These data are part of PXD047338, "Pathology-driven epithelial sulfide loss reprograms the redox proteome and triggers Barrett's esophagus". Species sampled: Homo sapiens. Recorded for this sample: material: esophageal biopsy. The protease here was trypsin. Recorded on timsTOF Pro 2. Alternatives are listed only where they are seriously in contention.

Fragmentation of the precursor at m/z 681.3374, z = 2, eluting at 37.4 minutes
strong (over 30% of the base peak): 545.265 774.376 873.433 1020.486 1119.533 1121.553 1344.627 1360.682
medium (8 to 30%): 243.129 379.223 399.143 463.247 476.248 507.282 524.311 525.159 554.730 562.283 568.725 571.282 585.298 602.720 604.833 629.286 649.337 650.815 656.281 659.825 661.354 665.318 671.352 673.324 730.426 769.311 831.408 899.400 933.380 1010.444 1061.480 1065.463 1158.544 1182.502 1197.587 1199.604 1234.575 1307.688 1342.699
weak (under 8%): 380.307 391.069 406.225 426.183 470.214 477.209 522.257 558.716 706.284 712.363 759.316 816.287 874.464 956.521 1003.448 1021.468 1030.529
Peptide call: EIVM[Oxidation]VTQGPSER
Confidence: confident, 99%
Mods: oxidation on M4
Molecular formula: C56H96N16O21S
Calculated monoisotopic mass: 1360.6657 Da
Matched intensity: 29%
Protein match: Liprin-beta-2 (PPFIBP2, Q8ND30)
Taxon: Homo sapiens
Observed mass: 1360.660 Da
Stretches of unproven order: E1-I2, G8-R12
What each peak is:
* 545.265 = y5
* 673.324 = y6
* 774.376 = y7
* 873.433 = y8
* 1020.486 = y9
* 1119.533 = y10
* 1003.448 = y9-NH3
* 671.352 = b6-H2O
* 649.337 = parent-CH4SO 2+